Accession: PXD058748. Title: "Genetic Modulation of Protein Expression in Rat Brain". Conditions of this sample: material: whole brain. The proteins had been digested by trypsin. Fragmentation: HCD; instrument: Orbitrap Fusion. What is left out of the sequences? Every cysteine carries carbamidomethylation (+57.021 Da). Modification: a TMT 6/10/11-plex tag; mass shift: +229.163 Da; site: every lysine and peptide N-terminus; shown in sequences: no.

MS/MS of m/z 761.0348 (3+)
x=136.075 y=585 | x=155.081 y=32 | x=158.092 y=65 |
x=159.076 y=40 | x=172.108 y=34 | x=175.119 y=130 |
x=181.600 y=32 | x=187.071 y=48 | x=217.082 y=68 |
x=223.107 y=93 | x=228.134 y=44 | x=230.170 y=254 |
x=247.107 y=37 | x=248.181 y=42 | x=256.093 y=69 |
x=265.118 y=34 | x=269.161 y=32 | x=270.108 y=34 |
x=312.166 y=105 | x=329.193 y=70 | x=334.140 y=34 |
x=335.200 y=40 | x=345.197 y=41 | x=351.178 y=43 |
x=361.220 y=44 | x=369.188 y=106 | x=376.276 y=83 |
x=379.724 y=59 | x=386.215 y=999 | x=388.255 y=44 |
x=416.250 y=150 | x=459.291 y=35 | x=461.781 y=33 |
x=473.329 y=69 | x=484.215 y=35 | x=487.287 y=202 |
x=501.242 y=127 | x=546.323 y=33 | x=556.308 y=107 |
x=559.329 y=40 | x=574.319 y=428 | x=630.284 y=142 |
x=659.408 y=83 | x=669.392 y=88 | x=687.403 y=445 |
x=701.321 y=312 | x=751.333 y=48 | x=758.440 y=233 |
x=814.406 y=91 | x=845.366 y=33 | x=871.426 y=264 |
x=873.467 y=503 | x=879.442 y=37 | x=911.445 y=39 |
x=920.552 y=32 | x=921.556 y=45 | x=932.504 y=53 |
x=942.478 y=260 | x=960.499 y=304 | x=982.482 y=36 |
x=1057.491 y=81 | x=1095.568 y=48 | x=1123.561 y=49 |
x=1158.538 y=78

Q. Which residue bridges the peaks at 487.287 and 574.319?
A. The gap amounts to 87.032; the matching residue is serine (S) at residue mass 87.032.

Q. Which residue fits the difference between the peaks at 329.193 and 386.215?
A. The observed gap, 57.022, agrees with the residue mass of glycine (G), 57.021.

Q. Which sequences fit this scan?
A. WASLADSYTDAGLAEDGPGR (confidence 99%)

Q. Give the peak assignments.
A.
y4+ 386.215
imm(Y) 136.075
b6+ 873.467
b4+ 687.403
b3+ 574.319
y7+ 701.321
b7+ 960.499
y9+ 871.426
tag ion 230.170
b5+ 758.440
b2+ 487.287
b1+ 416.250
y6+ 630.284
y1+ 175.119
y5+ 501.242
b3-H2O+ 556.308
y4-NH3+ 369.188
y3-NH3+ 312.166
y8+ 814.406
b4-H2O+ 669.392
a4+ 659.408
y11+ 1057.491
y12+ 1158.538
y3+ 329.193
internal TD 217.082
y1-NH3+ 158.092
a7+ 932.504
b8+ 1123.561
a8+ 1095.568
internal AD 187.071
a1+ 388.255
internal AS 159.076
internal YT-H2O 247.107
a2+ 459.291
y5-NH3+ 484.215
internal YT 265.118
internal DGP 270.108
a3+ 546.323
internal GP 155.081

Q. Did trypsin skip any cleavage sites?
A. None present.

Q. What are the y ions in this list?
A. y1, y3, y4, y5, y6, y7, y8, y9, y11 and y12.

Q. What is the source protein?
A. Centrosomal protein 170B (Cep170b, D4A1G8), residues 663 to 682.